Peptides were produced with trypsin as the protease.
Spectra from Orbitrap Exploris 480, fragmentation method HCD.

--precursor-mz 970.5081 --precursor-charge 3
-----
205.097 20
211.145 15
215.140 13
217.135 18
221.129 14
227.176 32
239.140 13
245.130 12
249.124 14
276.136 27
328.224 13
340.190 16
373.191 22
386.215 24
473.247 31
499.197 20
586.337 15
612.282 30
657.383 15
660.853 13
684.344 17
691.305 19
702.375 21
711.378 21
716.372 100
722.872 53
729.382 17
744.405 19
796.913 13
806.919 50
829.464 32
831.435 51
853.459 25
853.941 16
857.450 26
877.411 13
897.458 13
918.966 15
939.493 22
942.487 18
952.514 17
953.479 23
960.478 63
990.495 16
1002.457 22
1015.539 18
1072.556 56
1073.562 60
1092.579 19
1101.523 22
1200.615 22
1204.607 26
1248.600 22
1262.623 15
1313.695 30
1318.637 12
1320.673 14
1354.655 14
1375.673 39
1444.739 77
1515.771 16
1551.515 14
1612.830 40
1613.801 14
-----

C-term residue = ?
Arginine [R].

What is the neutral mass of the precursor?
Taking the proton mass 1.00728 off the m/z and then multiplying by 3 gives 2908.502 Da.

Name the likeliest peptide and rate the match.
  LPNGQTRPLDIDTLGNMLESSALSPNR | 90%

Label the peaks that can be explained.
211.15: b2, 386.22: y3, 473.25: y4, 586.34: y5, 660.85: b12++, 702.38: b13-H2O++, 711.38: b13++, 744.41: y7, 831.44: y8, 853.46: b16++, 918.97: b17++, 960.48: y9, 1073.56: y10, 1092.58: b10, 1200.62: y22++, 1204.61: y11, 1262.62: b24++, 1318.64: y12, 1320.67: b12, 1375.67: y13

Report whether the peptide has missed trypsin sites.
None present.

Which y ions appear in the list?
y3, y4, y5, y7, y8, y9, y10, y11, y12, y13 and y22.